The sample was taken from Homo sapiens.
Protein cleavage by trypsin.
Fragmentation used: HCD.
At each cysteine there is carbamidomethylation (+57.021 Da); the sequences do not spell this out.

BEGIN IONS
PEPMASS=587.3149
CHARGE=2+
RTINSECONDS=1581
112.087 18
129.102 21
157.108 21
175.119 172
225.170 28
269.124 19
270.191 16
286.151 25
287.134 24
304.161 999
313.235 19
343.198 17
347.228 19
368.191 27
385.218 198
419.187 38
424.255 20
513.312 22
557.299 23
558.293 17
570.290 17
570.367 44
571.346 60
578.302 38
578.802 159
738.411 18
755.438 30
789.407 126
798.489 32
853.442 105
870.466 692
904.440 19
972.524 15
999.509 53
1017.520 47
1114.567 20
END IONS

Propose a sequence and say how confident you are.
RLDKIEDER (prob. 99%)

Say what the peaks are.
immonium R-NH3 112.087; y(1)-H2O+ 157.108; y(1)+ 175.119; b(2)+ 270.191; y(2)-H2O+ 286.151; y(2)-NH3+ 287.134; y(2)+ 304.161; b(3)-NH3+ 368.191; b(3)+ 385.218; y(3)+ 419.187; b(4)+ 513.312; p-NH3++ 578.802; b(6)-NH3+ 738.411; b(6)+ 755.438; y(6)+ 789.407; b(7)-NH3+ 853.442; b(7)+ 870.466; y(7)+ 904.440; b(8)+ 999.509; y(8)+ 1017.520

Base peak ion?
At m/z 304.161: y(2)+, corresponding to the last 2 residues (ER), charge 1+.

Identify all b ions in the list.
b2, b3, b4, b6, b7 and b8.

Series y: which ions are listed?
y1, y2, y3, y6, y7 and y8.

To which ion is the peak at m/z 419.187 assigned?
That's y(3)+ at m/z 419.187, in other words the last 3 residues (DER), charge 1+.